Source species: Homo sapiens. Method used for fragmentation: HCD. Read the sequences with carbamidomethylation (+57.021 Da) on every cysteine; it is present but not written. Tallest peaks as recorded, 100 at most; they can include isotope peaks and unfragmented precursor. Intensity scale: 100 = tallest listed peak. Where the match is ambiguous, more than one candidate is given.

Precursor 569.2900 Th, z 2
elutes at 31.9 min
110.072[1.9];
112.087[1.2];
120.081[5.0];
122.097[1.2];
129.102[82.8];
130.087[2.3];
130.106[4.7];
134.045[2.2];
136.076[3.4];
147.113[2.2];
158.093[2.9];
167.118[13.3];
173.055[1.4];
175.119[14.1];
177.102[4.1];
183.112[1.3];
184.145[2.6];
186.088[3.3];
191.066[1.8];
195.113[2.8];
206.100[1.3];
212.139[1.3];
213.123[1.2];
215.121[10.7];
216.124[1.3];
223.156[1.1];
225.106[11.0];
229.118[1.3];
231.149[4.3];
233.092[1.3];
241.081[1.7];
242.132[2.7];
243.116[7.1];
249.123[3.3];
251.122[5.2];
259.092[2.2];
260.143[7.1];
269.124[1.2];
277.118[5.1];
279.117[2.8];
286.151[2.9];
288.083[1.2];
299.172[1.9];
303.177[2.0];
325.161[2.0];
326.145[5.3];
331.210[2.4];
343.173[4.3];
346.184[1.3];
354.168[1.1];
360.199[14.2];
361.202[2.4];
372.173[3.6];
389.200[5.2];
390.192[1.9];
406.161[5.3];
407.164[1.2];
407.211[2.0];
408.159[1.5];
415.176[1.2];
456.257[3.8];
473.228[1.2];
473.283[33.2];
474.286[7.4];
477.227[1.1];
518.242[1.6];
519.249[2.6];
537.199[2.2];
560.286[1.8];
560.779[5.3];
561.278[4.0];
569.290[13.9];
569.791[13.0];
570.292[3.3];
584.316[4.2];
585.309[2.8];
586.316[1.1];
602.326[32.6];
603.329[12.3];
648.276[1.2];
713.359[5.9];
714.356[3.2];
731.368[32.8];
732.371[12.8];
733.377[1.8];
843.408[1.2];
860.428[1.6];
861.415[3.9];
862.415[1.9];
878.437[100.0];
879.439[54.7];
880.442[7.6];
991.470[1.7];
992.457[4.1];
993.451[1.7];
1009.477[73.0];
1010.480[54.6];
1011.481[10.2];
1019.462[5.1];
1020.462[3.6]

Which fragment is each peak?
175.119 is y1 +R, 303.177 is y2 +Q, 360.199 is y3 +G, 473.283 is y4 +L, 602.326 is y5 +E, 731.368 is y6 +E, 878.437 is y7 +F, 1009.477 is y8 +M, 260.143 is b2 +KM, 407.211 is b3 +F, 158.093 is y1-NH3, 286.151 is y2-NH3, 343.173 is y3-NH3, 456.257 is y4-NH3, 584.316 is y5-H2O, 713.359 is y6-H2O, 860.428 is y7-H2O, 861.415 is y7-NH3, 991.470 is y8-H2O, 992.457 is y8-NH3, 242.132 is b2-H2O, 243.116 is b2-NH3, 389.200 is b3-H2O, 518.242 is b4-H2O, 648.276 is b5-NH3, 473.228 is b8-H2O++, 560.286 is precursor-H2O++, 560.779 is precursor-NH3++, 569.290 is precursor++, 186.088 is internal GQ, 241.081 is internal EE-H2O, 249.123 is internal FE-CO, 251.122 is internal MF-CO, 259.092 is internal EE, 277.118 is internal FE, 279.117 is internal MF, 299.172 is internal LGQ, 406.161 is internal FEE, 408.159 is internal MFE, 519.249 is internal FEEL, 537.199 is internal MFEE, 112.087 is Imm-R-NH3, 120.081 is Imm-F, 361.202 is y3 isotope, 407.164 is internal FEE isotope, 474.286 is y4 isotope, 561.278 is precursor-NH3++ isotope, 569.791 is precursor++ isotope, 570.292 is precursor++ 2nd isotope, 603.329 is y5 isotope, 714.356 is y6-H2O isotope, 732.371 is y6 isotope, 733.377 is y6 2nd isotope, 862.415 is y7-NH3 isotope, 879.439 is y7 isotope, 880.442 is y7 2nd isotope, 1010.480 is y8 isotope, 1011.481 is y8 2nd isotope

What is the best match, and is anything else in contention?
KMFEELGQR (confident, 99%)

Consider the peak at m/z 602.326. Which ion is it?
m/z 602.326 is y5: the last 5 residues (ELGQR), charge 1+.

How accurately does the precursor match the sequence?
The calculated value is m/z 569.2897, and the resulting error is +0.5 ppm.